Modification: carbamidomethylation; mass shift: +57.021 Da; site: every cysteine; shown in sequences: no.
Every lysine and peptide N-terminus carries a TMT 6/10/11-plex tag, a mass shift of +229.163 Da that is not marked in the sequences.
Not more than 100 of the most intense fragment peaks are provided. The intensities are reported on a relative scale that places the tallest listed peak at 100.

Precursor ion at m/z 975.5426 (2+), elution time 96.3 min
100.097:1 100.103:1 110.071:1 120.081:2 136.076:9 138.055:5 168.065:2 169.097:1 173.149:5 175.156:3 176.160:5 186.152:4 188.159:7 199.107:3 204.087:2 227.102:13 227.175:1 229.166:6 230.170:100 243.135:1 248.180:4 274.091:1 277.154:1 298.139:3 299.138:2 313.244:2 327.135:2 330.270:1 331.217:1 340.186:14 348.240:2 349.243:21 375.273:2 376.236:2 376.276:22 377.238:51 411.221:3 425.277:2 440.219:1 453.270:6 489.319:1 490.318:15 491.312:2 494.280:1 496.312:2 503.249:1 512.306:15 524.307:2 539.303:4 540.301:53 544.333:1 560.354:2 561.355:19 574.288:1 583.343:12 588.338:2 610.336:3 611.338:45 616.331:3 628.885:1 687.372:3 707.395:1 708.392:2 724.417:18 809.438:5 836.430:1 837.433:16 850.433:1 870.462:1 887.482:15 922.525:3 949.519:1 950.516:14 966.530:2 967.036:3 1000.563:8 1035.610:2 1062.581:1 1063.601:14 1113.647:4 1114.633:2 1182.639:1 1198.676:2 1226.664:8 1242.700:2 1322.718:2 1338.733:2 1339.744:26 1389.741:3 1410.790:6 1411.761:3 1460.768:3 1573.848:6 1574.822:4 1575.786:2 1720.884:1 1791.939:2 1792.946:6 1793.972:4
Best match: FYAPELLYYANK
P(correct): 99%
Modified residues: only the fixed ones
Share of listed intensity explained: 83%
Bonds covered: 11 of 11
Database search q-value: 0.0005
Source protein: Albumin (ALB, P02769)
Position in protein: 172-183
Measured neutral mass: 1949.071 Da
Explained peaks: 230.170 [cleaved tag] | 540.301 [b2] | 377.238 [b1] | 611.338 [b3] | 1339.744 [y9] | 376.276 [y1] | 349.243 [a1] | 561.355 [y3] | 724.417 [y4] | 837.433 [b5] | 512.306 [a2] | 490.318 [y2] | 887.482 [y5] | 340.186 [internal-PEL] | 950.516 [b6] | 1063.601 [b7] | 227.102 [internal-PE] | 583.343 [a3] | 136.076 [Imm-Y] | 1226.664 [b8] | 1000.563 [y6] | 1410.790 [y10] | 1573.848 [y11] | 453.270 [internal-PELL] | 809.438 [a5] | 1113.647 [y7] | 967.036 [prec-NH3^2] | 922.525 [a6] | 1460.768 [b10] | 199.107 [internal-PE-CO] | 298.139 [internal-APE] | 616.331 [internal-PELLY] | 411.221 [internal-APEL] | 966.530 [prec-H2O^2] | 120.081 [Imm-F] | 1322.718 [y9-NH3] | 1242.700 [y8] | 299.138 [internal-YY-CO] | 708.392 [b4] | 1198.676 [a8] | 1035.610 [a7] | 327.135 [internal-YY] | 227.175 [internal-LL] | 870.462 [y5-NH3] | 169.097 [internal-AP] | 544.333 [y3-NH3] | 440.219 [internal-LYY] | 243.135 [internal-EL] | 707.395 [y4-NH3] | 277.154 [internal-LY]

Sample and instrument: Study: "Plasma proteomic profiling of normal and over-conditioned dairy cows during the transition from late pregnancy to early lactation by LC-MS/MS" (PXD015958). Source species: Bos taurus. Recorded for this sample: strain: Holstein; material: blood plasma. Digestion was done with trypsin. Instrument | Q Exactive Plus.